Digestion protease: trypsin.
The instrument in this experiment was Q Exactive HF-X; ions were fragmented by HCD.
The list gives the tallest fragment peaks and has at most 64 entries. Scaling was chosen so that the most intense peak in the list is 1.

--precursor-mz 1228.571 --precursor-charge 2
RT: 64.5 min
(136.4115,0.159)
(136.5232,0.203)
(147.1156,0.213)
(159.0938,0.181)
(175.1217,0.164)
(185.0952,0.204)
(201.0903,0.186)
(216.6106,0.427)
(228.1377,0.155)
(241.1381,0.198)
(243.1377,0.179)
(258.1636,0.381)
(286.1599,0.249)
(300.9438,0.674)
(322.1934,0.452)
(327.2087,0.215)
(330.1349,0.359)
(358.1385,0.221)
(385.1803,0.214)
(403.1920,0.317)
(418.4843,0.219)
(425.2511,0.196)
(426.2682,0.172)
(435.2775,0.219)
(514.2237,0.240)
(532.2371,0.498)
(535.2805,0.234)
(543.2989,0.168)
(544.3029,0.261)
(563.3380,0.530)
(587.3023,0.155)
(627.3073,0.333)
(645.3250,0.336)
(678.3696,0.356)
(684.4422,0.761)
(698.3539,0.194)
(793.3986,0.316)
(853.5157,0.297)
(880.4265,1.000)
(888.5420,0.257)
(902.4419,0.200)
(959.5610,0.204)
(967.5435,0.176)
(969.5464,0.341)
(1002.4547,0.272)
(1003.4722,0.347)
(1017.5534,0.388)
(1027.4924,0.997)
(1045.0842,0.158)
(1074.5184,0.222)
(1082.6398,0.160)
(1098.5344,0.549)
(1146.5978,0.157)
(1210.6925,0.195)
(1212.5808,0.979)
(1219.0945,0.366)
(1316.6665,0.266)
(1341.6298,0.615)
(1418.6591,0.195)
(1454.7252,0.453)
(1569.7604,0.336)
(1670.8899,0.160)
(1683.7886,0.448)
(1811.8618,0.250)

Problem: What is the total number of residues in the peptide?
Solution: Residues: 21.

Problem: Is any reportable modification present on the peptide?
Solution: The answer is no.

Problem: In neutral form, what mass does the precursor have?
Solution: 2455.127 Da, found by subtracting 1.00728 from the m/z and multiplying the difference by 2.

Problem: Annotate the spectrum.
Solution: 175.1217 is y1 +R, 322.1934 is y2 +F, 435.2775 is y3 +L, 563.3380 is y4 +Q, 678.3696 is y5 +D, 793.3986 is y6 +D, 880.4265 is y7 +S, 1027.4924 is y8 +F, 1098.5344 is y9 +A, 1212.5808 is y10 +N, 1341.6298 is y11 +E, 1454.7252 is y12 +L, 1569.7604 is y13 +D, 1683.7886 is y14 +N, 1811.8618 is y15 +Q, 403.1920 is b4, 532.2371 is b5 +E, 645.3250 is b6 +L, 1002.4547 is b9 +QND, 185.0952 is b2-H2O, 385.1803 is b4-H2O, 514.2237 is b5-H2O, 627.3073 is b6-H2O, 330.1349 is internal AEE, 358.1385 is internal QND

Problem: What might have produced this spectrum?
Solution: TTAEELQNDLENAFSDDQLFR
Assignment confidence: probable
Other candidates: none found

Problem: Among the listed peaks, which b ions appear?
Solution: b4, b5, b6 and b9.

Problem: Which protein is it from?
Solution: Glucose-6-phosphate 1-dehydrogenase (zwf, A0AB35FZT4, Leuconostoc gelidum), residues 156 to 176; it is shared, with other genes numbering 1.

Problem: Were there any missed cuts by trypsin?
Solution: The peptide contains none.

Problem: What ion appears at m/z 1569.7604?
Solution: m/z 1569.7604: y13, the last 13 residues (DLENAFSDDQLFR), charge 1+.